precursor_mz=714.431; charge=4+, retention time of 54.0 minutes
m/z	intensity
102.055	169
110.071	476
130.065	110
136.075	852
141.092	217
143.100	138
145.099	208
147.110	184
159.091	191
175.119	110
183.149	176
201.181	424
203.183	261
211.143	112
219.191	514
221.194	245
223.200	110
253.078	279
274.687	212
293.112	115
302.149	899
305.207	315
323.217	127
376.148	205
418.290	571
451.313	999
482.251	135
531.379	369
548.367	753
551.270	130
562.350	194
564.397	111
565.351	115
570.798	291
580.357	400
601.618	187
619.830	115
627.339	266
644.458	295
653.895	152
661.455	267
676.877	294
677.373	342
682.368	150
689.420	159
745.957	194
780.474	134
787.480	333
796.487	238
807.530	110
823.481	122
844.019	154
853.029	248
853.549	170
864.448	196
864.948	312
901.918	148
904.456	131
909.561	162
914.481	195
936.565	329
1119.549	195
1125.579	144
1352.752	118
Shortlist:
1) [iTRAQ8plex]-ILNNK[iTRAQ8plex]DALTLIQESIEK[iTRAQ8plex] 99%
Formula: C106[13C]21H220N31[15N]3O38 | Monoisotopic mass: 2853.6943 Da | Bonds covered: 11 of 16 | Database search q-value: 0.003 | Organism: Penaeus vannamei | Neutral mass: 2853.695 Da
Matched peaks: 102.06 [immonium E]; 418.29 [b1]; 451.31 [y1]; 531.38 [b2]; 562.35 [y2-H2O]; 580.36 [y2]; 653.90 [b6++]; 689.42 [b7++]; 745.96 [b8++]; 780.47 [y4]; 787.48 [b9-H2O++]; 796.49 [b9++]; 823.48 [y12-H2O++]; 844.02 [b10-H2O++]; 853.03 [b10++]; 909.56 [b11++]

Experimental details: The specimen is from Penaeus vannamei. Recorded for this sample: material: hepatopancreas; treatment: white spot syndrome virus infection; time: 12 h post infection. Proteins were cut into peptides with trypsin. Instrument for these spectra: Q Exactive HF.